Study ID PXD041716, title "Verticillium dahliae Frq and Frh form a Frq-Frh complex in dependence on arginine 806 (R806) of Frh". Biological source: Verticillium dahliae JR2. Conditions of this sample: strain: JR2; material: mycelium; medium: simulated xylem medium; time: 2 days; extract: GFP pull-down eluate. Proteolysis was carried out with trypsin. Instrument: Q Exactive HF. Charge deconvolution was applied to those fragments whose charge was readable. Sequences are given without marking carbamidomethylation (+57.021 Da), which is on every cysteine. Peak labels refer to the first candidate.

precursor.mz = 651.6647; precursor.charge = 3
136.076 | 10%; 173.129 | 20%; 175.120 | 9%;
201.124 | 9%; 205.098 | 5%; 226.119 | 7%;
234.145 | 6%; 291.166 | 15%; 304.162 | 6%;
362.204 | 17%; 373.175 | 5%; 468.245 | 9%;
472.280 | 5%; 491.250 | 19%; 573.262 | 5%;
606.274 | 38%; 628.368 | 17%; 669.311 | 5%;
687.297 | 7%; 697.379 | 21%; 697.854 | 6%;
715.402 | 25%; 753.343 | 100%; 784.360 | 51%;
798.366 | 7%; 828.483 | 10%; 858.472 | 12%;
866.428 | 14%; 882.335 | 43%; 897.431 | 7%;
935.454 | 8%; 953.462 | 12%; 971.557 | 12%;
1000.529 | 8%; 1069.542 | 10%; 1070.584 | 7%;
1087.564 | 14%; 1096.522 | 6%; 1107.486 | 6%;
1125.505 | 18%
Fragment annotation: 173.129 = internal SI-CO, 201.124 = internal SI, 234.145 = y2, 291.166 = y3, 362.204 = y4, 373.175 = internal EGVS, 472.280 = b4, 491.250 = y5, 606.274 = y6, 628.368 = b6, 715.402 = b7, 753.343 = y7, 828.483 = b8, 866.428 = y8, 935.454 = y9-H2O, 953.462 = y9, 1000.529 = b10, 1069.542 = b11-H2O, 1087.564 = b11, 1107.486 = y11-H2O, 1125.505 = y11
Potential peptides:
1. KTLEGVSIGDSLFDEAGSK, probability 0.99
Modifications: none
Elemental formula: C84H137N21O32
Calculated mass: 1951.9739 Da
Precursor error: -0.8 ppm
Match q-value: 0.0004
Neutral mass: 1951.972 Da
Residues whose order the peaks leave open: K1-E4, G5-V6, G9-D10, S18-K19